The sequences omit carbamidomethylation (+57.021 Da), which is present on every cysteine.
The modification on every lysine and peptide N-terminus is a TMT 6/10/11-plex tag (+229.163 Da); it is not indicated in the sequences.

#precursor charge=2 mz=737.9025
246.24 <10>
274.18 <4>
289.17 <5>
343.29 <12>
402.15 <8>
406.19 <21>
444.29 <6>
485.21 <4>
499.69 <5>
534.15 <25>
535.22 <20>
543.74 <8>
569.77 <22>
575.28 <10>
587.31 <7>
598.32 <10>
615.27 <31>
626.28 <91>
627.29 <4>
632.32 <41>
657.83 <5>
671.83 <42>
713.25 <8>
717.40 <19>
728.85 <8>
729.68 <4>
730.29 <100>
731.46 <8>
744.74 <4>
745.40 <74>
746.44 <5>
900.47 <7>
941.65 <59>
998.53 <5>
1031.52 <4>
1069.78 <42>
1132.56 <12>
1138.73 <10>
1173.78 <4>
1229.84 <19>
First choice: ITMGLPVGACIN
Probability correct: 99%
Modifications: only the fixed ones | Theoretical neutral mass: 1473.7886 Da | Error: +1.2 ppm | Explained intensity: 63% | Protein match: 60S ribosomal protein L23 (PAPYR_3987, A0ABQ8UN69) | Organism: Paratrimastix pyriformis | Neutral mass: 1473.790 Da | Order not fixed by the main ion series: P6-V7, I11-N12
Identified fragments: 246.24: y2, 343.29: b1, 406.19: y3, 444.29: b2, 534.15: y5, 575.28: b3, 632.32: b4, 713.25: y7-NH3, 717.40: a5, 728.85: prec-H2O(2+), 730.29: y7, 731.46: y7 13C, 745.40: b5, 746.44: b5 13C, 900.47: y9, 941.65: b7, 998.53: b8, 1031.52: y10, 1069.78: b9, 1132.56: y11, 1229.84: b10

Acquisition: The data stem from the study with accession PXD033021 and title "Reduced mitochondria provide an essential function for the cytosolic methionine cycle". The biological source of the sample is Paratrimastix pyriformis. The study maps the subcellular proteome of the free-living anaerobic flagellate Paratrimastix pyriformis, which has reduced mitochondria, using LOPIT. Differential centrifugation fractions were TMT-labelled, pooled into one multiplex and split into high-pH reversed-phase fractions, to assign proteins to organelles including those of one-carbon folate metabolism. The sample: material: cells; tmt channels: differential centrifugation subcellular fractions (LOPIT). The digestion used trypsin. Mass spectrometer: Orbitrap Fusion. Fragmentation method: CID. Low-resolution MS/MS; allow 0.5 m/z on fragment masses.